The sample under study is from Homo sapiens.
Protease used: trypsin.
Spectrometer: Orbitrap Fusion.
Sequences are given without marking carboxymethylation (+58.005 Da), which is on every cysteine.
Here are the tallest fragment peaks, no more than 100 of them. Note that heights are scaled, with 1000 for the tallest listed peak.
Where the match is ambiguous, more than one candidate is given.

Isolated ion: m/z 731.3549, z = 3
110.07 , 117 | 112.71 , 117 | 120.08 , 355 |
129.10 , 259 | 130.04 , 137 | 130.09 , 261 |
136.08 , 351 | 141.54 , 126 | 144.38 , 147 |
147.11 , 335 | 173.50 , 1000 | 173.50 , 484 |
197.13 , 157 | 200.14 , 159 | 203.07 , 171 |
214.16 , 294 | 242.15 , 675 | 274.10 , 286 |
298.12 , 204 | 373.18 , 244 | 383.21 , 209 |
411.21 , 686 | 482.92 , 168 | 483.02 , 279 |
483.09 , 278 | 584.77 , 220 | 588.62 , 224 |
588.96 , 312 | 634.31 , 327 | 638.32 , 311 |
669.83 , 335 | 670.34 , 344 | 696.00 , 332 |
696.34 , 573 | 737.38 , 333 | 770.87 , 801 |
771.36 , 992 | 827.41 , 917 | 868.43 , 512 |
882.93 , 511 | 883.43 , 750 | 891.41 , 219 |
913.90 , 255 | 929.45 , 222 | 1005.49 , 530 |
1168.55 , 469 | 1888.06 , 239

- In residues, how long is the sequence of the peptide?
  Peptide length = 18 residues.

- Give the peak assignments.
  {"147.11": "y1 +K", "638.32": "y5", "737.38": "y6 +V", "868.43": "y7 +M", "1005.49": "y8 +H", "1168.55": "y9 +Y", "584.77": "y9++", "634.31": "y10++ +V", "669.83": "y11++ +A", "770.87": "y13++ +SD", "827.41": "y14++ +I", "298.12": "b2 +[-17.0265]-QW", "411.21": "b3 +I", "129.10": "y1-H2O", "130.09": "y1-NH3", "200.14": "y2-H2O", "882.93": "y15-NH3++", "383.21": "a3", "203.07": "internal-SD", "214.16": "internal-IQ-CO", "242.15": "internal-IQ", "274.10": "internal-SDA", "373.18": "internal-SDAV", "110.07": "imm. H", "136.08": "imm. Y", "771.36": "y13++ isotope", "883.43": "y15-NH3++ isotope"}

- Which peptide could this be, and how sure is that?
  [-17.0265]-QWIQISDAVYHMVYEQAK - 0.99

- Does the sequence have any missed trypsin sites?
  No missed sites.

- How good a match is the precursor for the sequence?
  Since the calculated m/z is 731.3542, the error works out to +0.9 ppm.

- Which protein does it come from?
  Protein Niban 2 (NIBAN2, Q96TA1), residues 267 to 284.

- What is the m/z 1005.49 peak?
  Ion y8 is the peak at m/z 1005.49: the last 8 residues (HMVYEQAK), charge 1+.